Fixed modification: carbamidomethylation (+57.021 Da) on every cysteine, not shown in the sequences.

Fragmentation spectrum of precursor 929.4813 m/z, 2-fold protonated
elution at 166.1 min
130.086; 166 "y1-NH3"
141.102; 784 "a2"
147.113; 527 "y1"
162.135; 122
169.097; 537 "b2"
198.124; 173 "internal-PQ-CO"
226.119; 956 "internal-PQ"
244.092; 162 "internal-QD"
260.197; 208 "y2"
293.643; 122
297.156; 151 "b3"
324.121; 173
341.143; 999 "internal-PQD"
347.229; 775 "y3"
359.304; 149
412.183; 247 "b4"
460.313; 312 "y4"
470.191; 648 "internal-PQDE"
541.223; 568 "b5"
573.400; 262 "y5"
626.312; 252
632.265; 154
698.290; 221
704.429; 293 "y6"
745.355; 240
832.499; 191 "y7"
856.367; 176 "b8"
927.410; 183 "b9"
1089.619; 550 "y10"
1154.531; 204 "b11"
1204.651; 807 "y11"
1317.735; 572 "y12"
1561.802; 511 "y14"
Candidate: APQDEIDSAVQMLLSLK
Conf.: 99%
Mods: none; Elemental formula: C80H136N20O28S; Matched intensity: 88%; Backbone bonds with an ion: 15 of 16; Species: Felis catus; Measured neutral mass: 1856.948 Da

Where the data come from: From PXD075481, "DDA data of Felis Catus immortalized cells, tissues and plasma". Species of origin: Felis catus. Experimental condition: material: brain tissue; health: healthy. Protein cleavage by trypsin. The mass spectrometer used was Q Exactive HF, with HCD as the fragmentation method.